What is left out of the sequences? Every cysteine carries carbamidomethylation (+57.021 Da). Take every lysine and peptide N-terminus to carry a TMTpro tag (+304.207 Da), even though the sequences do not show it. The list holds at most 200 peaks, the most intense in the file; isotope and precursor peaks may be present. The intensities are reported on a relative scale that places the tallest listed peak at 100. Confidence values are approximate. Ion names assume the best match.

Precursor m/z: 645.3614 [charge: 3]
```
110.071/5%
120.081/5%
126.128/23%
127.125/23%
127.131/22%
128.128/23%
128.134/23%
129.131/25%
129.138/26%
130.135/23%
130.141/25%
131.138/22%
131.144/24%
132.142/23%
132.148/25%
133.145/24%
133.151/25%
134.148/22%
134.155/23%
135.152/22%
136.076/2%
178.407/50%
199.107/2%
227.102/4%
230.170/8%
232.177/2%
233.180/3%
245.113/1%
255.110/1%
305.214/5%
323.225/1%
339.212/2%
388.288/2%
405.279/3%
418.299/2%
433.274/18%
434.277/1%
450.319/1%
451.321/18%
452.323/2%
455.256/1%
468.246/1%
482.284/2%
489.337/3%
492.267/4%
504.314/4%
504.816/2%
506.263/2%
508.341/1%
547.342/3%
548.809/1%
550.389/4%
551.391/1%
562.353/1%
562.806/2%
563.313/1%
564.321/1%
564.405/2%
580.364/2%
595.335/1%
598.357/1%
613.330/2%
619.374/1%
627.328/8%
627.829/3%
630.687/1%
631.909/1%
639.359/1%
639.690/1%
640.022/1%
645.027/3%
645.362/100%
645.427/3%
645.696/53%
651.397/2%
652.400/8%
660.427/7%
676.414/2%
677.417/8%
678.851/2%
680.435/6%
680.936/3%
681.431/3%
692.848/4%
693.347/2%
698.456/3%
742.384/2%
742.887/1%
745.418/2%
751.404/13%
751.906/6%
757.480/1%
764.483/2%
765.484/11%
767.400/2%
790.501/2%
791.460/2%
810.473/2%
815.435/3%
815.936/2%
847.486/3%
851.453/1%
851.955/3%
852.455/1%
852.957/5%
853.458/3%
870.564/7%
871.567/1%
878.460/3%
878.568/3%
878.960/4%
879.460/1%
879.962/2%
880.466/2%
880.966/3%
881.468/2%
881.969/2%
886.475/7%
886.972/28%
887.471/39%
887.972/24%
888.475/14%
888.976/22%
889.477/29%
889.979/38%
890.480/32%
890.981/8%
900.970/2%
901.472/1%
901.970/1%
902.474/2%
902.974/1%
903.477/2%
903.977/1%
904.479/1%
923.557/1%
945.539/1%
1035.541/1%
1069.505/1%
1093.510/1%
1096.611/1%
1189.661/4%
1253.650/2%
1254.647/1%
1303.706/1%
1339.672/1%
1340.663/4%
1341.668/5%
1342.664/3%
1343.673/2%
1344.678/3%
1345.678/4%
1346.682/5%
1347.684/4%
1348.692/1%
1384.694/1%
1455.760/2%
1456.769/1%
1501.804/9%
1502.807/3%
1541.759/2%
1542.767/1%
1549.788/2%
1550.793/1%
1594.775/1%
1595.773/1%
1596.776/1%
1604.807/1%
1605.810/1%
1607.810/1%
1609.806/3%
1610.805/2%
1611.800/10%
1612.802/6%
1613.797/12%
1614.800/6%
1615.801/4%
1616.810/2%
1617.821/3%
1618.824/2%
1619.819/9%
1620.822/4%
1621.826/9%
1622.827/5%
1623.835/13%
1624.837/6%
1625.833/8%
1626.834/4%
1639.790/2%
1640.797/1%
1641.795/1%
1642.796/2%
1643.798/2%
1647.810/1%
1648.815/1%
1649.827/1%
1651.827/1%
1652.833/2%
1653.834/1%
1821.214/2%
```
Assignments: 451.321 is y1 +K, 550.389 is y2 +V, 945.539 is y5 +LE[Cation:Na]M, 1189.661 is y7 +PF, 595.335 is y7++, 1303.706 is y8 +N, 1501.804 is y10 +PT, 751.404 is y10++, 433.274 is b1 +Q, 745.418 is b4 +PTN, 1253.650 is b8, 1384.694 is b9 +M, 815.435 is y4-NH3, 405.279 is a1, 639.359 is prec-H2O+++, 645.362 is prec+++, 120.081 is imm(F), 305.214 is cleaved tag, 126.128 is reporter ion, 127.125 is reporter ion, 127.131 is reporter ion, 128.128 is reporter ion, 128.134 is reporter ion, 129.131 is reporter ion, 129.138 is reporter ion, 130.135 is reporter ion, 130.141 is reporter ion, 131.138 is reporter ion, 131.144 is reporter ion, 132.142 is reporter ion, 132.148 is reporter ion, 133.145 is reporter ion, 133.151 is reporter ion, 134.148 is reporter ion, 134.155 is reporter ion, 135.152 is reporter ion, 434.277 is b1 isotope, 452.323 is y1 isotope, 551.391 is y2 isotope, 639.690 is prec-H2O+++ isotope, 640.022 is prec-H2O+++ 2nd isotope, 645.696 is prec+++ isotope, 751.906 is y10++ isotope, 1254.647 is b8 isotope, 1502.807 is y10 isotope
Putative peptide: QPTNPFLEMVK with a sodium ion in place of a proton (+21.982 Da) (unlocalised)
ID confidence: 0.90
Source protein: Sister chromatid cohesion protein PDS5 homolog A (PDS5A, Q29RF7); Residues: 602-612; Observed mass: 1933.062 Da

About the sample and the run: The biological source of the sample is Homo sapiens. Protein digestion was performed with trypsin. Instrument: Orbitrap Fusion Lumos; fragmentation: HCD.